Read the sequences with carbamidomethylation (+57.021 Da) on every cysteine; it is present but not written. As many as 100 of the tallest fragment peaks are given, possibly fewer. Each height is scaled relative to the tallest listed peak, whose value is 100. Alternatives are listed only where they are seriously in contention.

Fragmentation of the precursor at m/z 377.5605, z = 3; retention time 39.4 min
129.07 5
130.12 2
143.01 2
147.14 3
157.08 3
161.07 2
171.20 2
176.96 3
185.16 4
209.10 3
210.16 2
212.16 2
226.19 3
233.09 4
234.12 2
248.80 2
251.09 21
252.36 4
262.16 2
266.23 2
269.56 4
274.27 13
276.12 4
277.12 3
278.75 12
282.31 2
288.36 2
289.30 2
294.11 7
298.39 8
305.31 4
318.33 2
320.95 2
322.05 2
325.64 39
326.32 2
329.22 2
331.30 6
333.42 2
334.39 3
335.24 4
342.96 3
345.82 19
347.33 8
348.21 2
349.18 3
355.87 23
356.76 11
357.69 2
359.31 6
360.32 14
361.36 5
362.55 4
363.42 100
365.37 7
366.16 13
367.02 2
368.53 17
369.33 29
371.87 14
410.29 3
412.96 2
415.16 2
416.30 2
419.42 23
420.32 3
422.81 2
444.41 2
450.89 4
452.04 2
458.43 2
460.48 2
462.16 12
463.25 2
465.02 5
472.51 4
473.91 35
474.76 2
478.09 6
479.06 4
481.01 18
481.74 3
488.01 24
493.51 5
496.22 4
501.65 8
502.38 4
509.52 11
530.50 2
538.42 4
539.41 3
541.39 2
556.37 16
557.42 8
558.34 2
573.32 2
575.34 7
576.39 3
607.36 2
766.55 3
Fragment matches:
m/z 147.14: y1
m/z 331.30: y3
m/z 556.37: y5
m/z 278.75: y5(2+)
m/z 766.55: y7
m/z 419.42: y8(2+)
m/z 488.01: y9(2+)
m/z 325.64: y9(3+)
m/z 157.08: b1
m/z 294.11: b2
m/z 462.16: b4
m/z 575.34: b5
m/z 347.33: b3-18
m/z 266.23: a2
m/z 371.87: p-18(3+)
m/z 463.25: b4 iso1
m/z 557.42: y5 iso1
m/z 576.39: b5 iso1
Proposed peptide: [Carbamyl]-LHAPIPKPSK
Match confidence: probable
Could also be: none
Molecular formula: C52H87N15O13
Share of listed intensity explained: 26%
Cleavages seen: 7 of 9
Protein: Oxaloacetate tautomerase YisK (yisK, O06724)
Residues: 83-92
Protein's organism: Bacillus subtilis
Measured neutral mass: 1129.660 Da
Residues the ladder does not order: P6-K7, P8-S9

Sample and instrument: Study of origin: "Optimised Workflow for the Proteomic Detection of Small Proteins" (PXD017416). Biological source: Bacillus subtilis subsp. subtilis str. 168. Sample conditions: strain: 168 trp+; material: cells; extract: Lys-C digest; method: LTQ Orbitrap Elite, CID. Tandem mass spectra were obtained by CID. Expect fragment mass errors of up to 0.5 m/z.